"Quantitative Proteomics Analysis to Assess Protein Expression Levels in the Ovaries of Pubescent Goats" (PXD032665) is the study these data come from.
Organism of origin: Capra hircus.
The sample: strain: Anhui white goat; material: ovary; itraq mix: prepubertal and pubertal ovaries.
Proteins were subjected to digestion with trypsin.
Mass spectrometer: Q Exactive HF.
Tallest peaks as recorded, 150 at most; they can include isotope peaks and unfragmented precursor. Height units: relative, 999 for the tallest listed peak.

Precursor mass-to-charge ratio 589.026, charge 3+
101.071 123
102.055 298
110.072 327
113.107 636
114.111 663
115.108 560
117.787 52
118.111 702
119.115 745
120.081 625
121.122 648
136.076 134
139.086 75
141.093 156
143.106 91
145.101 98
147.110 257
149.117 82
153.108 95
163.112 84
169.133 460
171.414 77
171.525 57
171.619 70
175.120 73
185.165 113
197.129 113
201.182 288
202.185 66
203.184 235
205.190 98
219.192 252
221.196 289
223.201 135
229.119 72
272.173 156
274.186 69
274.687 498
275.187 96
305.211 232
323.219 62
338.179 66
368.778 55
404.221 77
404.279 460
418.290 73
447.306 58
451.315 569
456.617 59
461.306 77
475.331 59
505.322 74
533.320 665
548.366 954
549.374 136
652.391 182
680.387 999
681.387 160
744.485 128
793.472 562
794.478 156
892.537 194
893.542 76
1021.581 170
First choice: (+304.21)-VEFLVEPVPK(+304.21) (firm)
PTMs: an iTRAQ 8-plex tag on the N-terminus and an iTRAQ 8-plex tag on K10
Formula: C70[13C]14H137N17[15N]2O21
Bonds covered: 8 of 9
Stretches of unproven order: P7-V8
Peak identities: y1 (451.315), y2 (548.366), y2++ (274.687), y4 (744.485), b1 (404.279), b2 (533.320), b3 (680.387), b4 (793.472), b5 (892.537), b6 (1021.581), a2 (505.322), a3 (652.391), int. VE (229.119), E immonium (102.055), cleaved tag (305.211), reporter ion (113.107), reporter ion (114.111), reporter ion (115.108), reporter ion (118.111), reporter ion (119.115), reporter ion (121.122), y2++ isotope (275.187), y2 isotope (549.374), b3 isotope (681.387), b4 isotope (794.478), b5 isotope (893.542)